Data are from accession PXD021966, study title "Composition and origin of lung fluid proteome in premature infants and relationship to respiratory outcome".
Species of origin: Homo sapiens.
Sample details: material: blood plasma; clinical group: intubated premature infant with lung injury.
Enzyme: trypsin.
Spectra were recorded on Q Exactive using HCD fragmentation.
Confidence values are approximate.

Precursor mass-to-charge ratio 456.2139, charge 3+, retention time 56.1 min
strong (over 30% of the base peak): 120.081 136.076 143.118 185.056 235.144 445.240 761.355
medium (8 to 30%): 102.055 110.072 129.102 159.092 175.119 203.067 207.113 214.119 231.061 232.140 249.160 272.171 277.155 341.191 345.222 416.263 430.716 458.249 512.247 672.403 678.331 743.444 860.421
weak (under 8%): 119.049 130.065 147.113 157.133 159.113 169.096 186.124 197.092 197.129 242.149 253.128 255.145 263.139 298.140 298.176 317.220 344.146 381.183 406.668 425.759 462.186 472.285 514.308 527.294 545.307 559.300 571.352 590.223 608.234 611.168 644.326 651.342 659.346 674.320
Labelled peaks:
147.113  y1
341.191  y2
559.300  y4
674.320  y5
761.355  y6
381.183  y6(2+)
860.421  y7
430.716  y7(2+)
512.247  y8(2+)
231.061  b2
344.146  b3
129.102  y1-H2O
203.067  a2
110.072  imm. H
120.081  imm. F
136.076  imm. Y
Best candidate: DDLYVSDAFH[Carbamidomethyl]K (prob. 0.90)
Modifications: carbamidomethylation on H10
Molecular formula: C61H87N15O21
Theoretical neutral mass: 1365.6201 Da
Mass error: -0.2 ppm
Intensity explained: 35%
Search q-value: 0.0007
From protein: Antithrombin-III (SERPINC1, P01008)
Protein positions: 392-402
Protein's organism: Homo sapiens
Measured neutral mass: 1365.620 Da
Order not shown by the fragments: A8-F9